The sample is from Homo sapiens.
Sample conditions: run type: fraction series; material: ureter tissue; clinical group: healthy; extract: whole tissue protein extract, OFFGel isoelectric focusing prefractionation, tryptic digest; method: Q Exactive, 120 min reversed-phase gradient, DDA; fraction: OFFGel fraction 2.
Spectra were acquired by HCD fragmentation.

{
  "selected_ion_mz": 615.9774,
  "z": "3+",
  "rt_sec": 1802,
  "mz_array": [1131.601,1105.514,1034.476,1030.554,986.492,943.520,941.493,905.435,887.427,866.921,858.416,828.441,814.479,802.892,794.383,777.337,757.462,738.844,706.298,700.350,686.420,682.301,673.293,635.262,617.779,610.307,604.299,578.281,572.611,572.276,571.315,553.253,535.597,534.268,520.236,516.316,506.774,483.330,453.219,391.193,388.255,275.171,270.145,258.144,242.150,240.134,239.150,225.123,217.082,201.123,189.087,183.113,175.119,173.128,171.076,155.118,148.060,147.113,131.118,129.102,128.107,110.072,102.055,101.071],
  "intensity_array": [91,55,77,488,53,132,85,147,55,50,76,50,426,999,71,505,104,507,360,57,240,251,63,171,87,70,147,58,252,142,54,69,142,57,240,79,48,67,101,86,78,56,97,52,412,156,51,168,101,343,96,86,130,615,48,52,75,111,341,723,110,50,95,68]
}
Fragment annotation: 175.119 = y1, 391.193 = y3, 520.236 = y4, 635.262 = y5, 706.298 = y6, 777.337 = y7, 905.435 = y8, 453.219 = y8++, 1034.476 = y9, 1105.514 = y10, 617.779 = y11++, 682.301 = y12++, 738.844 = y13++, 802.892 = y14++, 535.597 = y14+++, 866.921 = y15++, 578.281 = y15+++, 242.150 = b2, 483.330 = b4, 941.493 = b8, 887.427 = y8-H2O, 673.293 = y12-H2O++, 794.383 = y14-NH3++, 225.123 = b2-NH3, 610.307 = precursor-NH3+++, 189.087 = int(ES-CO), 217.082 = int(ES), 240.134 = int(EK-H2O), 258.144 = int(EK), 101.071 = imm. Q, 102.055 = imm. E
Leading candidate: LQKLEEAEKAADESER (confidence 99%)
Molecular formula: C76H128N22O31
Monoisotopic mass: 1844.9116 Da
Intensity explained: 51%
Cleavages seen: 14 of 15
Precursor neutral mass: 1844.910 Da
Order not shown by the fragments: S14-E15
Looks chimeric with: VTSEGAGLQLQK/2 at m/z 615.84, with 147.113 = y1, 201.123 = b2, 275.171 = y2, 388.255 = y3, 516.316 = y4, 686.420 = y6, 814.479 = y8, 943.520 = y9, 1030.554 = y10, 1131.601 = y11